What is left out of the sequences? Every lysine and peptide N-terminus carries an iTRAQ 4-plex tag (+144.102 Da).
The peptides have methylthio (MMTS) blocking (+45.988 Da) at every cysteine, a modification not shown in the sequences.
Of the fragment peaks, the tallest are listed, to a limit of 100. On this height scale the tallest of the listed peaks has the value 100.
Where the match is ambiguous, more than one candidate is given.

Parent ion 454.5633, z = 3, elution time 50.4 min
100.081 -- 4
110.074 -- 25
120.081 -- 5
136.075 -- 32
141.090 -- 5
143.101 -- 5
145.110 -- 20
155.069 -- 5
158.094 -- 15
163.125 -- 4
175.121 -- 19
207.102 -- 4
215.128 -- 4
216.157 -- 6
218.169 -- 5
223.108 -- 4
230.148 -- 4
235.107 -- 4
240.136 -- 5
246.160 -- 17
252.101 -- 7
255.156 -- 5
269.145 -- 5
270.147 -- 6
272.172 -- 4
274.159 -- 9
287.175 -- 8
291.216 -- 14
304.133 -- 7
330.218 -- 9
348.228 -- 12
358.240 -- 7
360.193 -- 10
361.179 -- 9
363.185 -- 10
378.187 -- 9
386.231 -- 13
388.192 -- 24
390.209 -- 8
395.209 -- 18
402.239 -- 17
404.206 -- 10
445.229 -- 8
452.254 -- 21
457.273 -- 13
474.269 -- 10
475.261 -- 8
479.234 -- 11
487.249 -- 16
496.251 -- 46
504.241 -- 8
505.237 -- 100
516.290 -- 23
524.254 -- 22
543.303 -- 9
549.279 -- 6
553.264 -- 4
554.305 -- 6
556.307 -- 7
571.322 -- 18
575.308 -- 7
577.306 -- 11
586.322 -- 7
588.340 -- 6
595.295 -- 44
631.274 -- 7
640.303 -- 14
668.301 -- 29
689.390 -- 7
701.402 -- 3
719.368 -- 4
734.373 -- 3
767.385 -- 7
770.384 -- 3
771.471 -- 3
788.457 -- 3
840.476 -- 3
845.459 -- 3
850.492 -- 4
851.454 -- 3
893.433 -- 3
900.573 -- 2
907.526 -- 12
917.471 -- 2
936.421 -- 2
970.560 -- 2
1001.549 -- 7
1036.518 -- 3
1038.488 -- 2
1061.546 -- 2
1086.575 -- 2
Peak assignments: b4 505.237 | y4 496.251 | imm. Y 136.075 | b5 668.301 | cleaved tag 145.110 | y1 175.121 | y3 395.209 | b1 246.160 | y1-NH3 158.094 | a5 640.303 | y5-H2O 577.306 | y4-NH3 479.234 | b3 390.209
Rank 1: TGSDYVVTGYR
Conf.: almost certain, 99%
Mods: only the fixed ones; Formula: C57[13C]3H92N15[15N]O20; Calculated mass: 1360.6745 Da; Error: -4.7 ppm; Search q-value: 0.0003; Protein: Pyruvate dehydrogenase E1 component subunit alpha (pdhA, A0A179BPG4); Organism: Acidithiobacillus ferrooxidans; Neutral mass: 1360.668 Da; Residues the ladder does not order: G2-S3, G9-Y10

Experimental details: Taxonomy: Acidithiobacillus ferrooxidans ATCC 53993. Experimental condition: strain: ATCC 53993; material: cells; itraq mix: control (114), adapted to 100 mM CdSO4 (115), 60 min shock in 75 mM CdSO4 (116). Digestion: trypsin. Run on TripleTOF 5600.